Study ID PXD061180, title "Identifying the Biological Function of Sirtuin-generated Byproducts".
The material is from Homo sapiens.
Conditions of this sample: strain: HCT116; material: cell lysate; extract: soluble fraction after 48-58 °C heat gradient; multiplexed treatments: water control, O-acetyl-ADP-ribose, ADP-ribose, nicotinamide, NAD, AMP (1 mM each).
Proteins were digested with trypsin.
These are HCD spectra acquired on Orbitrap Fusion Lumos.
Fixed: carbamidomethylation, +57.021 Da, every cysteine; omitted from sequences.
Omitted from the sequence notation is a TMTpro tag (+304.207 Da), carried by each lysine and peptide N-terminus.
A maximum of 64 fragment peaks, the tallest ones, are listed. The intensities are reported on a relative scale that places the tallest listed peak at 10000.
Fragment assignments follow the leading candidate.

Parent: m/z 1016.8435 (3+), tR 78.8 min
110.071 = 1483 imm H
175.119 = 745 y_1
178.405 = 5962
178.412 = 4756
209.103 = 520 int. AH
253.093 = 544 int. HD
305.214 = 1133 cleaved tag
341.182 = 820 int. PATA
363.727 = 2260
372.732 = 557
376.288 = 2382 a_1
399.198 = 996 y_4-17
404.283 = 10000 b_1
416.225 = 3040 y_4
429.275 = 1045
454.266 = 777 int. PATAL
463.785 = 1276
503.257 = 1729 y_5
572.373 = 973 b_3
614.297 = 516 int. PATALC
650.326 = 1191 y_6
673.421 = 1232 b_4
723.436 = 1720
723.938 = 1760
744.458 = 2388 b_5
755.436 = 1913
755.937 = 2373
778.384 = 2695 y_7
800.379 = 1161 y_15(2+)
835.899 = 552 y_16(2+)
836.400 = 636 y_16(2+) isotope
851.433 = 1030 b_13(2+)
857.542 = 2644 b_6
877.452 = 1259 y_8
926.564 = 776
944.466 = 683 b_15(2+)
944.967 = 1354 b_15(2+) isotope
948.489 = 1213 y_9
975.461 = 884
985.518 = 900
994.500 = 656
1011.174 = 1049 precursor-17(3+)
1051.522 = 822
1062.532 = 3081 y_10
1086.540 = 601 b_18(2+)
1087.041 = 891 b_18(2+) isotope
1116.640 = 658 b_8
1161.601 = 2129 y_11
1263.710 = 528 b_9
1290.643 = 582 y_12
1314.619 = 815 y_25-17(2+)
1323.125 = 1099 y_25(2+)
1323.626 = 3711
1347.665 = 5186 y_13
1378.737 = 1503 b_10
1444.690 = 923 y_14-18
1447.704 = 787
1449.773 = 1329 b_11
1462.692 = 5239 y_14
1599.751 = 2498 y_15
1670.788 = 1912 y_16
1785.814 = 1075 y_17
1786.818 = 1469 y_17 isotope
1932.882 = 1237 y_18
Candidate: VPATALCVFDAHDGEVNAVQFSPGSR
Confidence in the match: confident
PTMs: only the fixed ones
Calculated mass: 3047.5096 Da
Mass error: -0.3 ppm
Intensity explained: 71%
Bond coverage: 21 of 25